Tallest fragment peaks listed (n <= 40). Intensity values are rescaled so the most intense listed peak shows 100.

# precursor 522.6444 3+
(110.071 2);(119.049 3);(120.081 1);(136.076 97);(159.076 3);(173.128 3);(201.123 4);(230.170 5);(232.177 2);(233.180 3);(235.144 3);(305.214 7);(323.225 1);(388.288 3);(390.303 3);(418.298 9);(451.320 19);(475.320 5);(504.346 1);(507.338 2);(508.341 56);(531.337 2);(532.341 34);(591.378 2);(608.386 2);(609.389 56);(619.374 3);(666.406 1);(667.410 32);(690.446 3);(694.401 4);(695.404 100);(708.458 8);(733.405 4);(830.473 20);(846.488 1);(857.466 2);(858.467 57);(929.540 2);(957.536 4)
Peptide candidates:
  [TMTpro]-LGGYYVTGK[TMTpro] | confident
Modified residues: a TMTpro tag on the N-terminus and a TMTpro tag on K9; Precursor error: +0.2 ppm; Share of listed intensity explained: 92%; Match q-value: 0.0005; Protein match: Cytochrome c oxidase assembly factor 7 (Coa7, A6JYU7); Protein positions: 74-82; Taxon: Rattus norvegicus
Interpreted peaks:
451.320  y1
508.341  y2
609.389  y3
708.458  y4
418.298  b1
475.320  b2
532.341  b3
695.404  b4
858.467  b5
957.536  b6
591.378  y3-H2O
690.446  y4-H2O
390.303  a1
504.346  a3
667.410  a4
830.473  a5
929.540  a6
159.076  int. TG
173.128  int. VT-CO
201.123  int. VT
136.076  imm Y
305.214  intact tag

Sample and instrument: The sample under study is from Rattus norvegicus. Experimental condition: material: hippocampus; time: aged (70 weeks old at start); tmt mix: ethanol gavage and water gavage rats; fraction: 5. Digest: trypsin. What were the spectra measured on? Q Exactive HF.